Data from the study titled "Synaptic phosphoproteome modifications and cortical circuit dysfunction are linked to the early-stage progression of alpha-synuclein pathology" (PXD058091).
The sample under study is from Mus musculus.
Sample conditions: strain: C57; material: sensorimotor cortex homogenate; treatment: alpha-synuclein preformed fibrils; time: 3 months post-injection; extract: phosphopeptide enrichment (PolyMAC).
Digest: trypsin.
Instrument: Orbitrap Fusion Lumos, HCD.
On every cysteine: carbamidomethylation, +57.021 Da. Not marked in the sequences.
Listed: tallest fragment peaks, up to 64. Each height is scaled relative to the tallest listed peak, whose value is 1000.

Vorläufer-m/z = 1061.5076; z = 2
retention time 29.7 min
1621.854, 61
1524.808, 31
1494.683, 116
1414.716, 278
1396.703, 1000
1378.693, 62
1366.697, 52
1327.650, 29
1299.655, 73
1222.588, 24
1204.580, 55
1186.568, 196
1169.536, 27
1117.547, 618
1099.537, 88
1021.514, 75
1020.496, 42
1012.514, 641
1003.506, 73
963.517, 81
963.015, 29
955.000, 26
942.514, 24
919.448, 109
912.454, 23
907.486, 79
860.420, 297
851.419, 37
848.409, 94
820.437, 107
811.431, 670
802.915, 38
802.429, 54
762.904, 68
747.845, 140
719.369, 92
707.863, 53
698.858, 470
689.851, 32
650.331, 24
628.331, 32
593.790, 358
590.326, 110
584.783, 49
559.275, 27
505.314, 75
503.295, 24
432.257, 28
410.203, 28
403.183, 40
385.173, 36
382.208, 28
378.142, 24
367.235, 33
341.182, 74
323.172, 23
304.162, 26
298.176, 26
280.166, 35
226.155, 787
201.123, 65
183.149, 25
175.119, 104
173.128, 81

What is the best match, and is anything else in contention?
SLSDPKPLS(+79.97)PTAEESAKER - confident

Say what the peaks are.
175.119 is y1 +R; 304.162 is y2 +E; 432.257 is y3 +K; 503.295 is y4 +A; 590.326 is y5 +S; 719.369 is y6 +E; 848.409 is y7 +E; 919.448 is y8 +A; 1020.496 is y9 +T; 1117.547 is y10 +P; 559.275 is y10^2; 1494.683 is y13 +PLS(+79.97); 747.845 is y13^2; 860.420 is y15^2 +PK; 201.123 is b2 +SL; 403.183 is b4 +SD; 628.331 is b6 +PK; 1099.537 is y10-H2O; 1186.568 is y11-H3PO4; 593.790 is y11-H3PO4^2; 1299.655 is y12-H3PO4; 650.331 is y12-H3PO4^2; 1396.703 is y13-H3PO4; 698.858 is y13-H3PO4^2; 1524.808 is y14-H3PO4; 762.904 is y14-H3PO4^2; 1621.854 is y15-H3PO4; 811.431 is y15-H3PO4^2; 851.419 is y15-H2O^2; 912.454 is y17-H3PO4^2; 385.173 is b4-H2O; 907.486 is b9-H3PO4; 173.128 is a2; 1012.514 is parent-H3PO4^2; 226.155 is internal-PK; 341.182 is internal-DPK; 378.142 is internal-PLS(+79.97)